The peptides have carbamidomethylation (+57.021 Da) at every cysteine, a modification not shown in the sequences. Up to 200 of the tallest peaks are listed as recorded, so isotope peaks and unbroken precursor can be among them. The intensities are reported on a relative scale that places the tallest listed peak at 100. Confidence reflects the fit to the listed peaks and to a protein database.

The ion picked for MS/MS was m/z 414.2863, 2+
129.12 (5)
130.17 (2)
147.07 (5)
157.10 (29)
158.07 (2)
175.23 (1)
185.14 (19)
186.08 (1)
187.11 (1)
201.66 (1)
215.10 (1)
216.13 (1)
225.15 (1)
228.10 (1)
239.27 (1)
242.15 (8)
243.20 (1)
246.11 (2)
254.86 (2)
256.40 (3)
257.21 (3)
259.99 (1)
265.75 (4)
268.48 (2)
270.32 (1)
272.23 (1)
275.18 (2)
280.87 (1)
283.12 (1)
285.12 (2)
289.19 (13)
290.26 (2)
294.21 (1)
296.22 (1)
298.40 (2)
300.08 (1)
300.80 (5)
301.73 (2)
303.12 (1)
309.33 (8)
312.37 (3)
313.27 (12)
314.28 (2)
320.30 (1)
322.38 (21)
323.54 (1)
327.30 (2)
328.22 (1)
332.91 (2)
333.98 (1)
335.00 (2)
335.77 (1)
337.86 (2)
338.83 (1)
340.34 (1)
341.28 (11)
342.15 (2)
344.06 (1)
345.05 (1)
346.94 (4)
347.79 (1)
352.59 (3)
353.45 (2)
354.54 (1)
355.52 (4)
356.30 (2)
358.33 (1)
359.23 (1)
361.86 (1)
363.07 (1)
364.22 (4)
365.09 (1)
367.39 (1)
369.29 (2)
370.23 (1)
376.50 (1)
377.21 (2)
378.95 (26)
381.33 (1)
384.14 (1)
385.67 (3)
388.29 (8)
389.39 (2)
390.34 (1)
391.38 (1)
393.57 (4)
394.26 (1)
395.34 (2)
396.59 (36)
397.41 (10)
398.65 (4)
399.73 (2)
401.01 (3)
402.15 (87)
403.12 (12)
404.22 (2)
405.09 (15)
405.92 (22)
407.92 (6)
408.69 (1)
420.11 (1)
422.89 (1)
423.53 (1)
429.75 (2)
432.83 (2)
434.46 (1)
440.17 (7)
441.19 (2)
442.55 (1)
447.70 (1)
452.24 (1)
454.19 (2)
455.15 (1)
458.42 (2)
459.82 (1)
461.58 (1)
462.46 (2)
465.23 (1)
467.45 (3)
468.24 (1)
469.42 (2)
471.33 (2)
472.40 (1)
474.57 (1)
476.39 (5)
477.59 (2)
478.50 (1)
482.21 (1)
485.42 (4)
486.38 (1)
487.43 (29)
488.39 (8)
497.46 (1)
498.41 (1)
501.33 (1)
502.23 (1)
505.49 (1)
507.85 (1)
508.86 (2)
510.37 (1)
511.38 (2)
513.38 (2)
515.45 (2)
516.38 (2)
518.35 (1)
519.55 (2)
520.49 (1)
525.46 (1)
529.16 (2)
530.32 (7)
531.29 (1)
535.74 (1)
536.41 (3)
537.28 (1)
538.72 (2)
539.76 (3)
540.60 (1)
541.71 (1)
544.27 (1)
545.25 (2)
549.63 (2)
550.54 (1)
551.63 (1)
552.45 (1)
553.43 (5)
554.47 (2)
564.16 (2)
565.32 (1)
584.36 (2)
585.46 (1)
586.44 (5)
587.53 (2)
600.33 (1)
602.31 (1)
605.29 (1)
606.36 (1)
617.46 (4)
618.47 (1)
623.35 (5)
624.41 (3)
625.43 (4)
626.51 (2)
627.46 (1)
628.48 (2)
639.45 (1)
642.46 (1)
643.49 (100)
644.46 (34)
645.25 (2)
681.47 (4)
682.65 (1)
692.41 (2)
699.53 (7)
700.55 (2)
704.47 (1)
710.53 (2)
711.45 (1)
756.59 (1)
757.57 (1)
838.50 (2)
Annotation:
147.07 → y1
275.18 → y2
388.29 → y3
487.43 → y4
586.44 → y5
643.49 → y6
322.38 → y6 2+
378.95 → y7 2+
185.14 → b2
242.15 → b3
341.28 → b4
553.43 → b6
681.47 → b7
129.12 → y1-H2O
257.21 → y2-H2O
157.10 → a2
313.27 → a4
405.09 → precursor-H2O 2+
389.39 → y3 M+1
488.39 → y4 M+1
554.47 → b6 M+1
587.53 → y5 M+1
644.46 → y6 M+1
682.65 → b7 M+1
Call: ALGVVLKK
Confidence: very strong
Modified residues: none
Calculated mass: 826.5640 Da
Matched intensity: 43%
Residues whose order the peaks leave open: none

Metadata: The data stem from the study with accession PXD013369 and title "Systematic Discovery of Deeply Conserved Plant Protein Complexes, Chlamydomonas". Sample: Chlamydomonas reinhardtii. The sample: run type: fraction series; strain: UTEX 2337 (cell wall-less); material: whole cells; extract: nuclear extract (CelLytic PN kit); method: size exclusion fractionation (BioSep-SEC-s4000), Orbitrap Fusion; fraction: 34. Enzyme used for proteolysis: trypsin. Fragment m/z values are accurate only to about 0.5.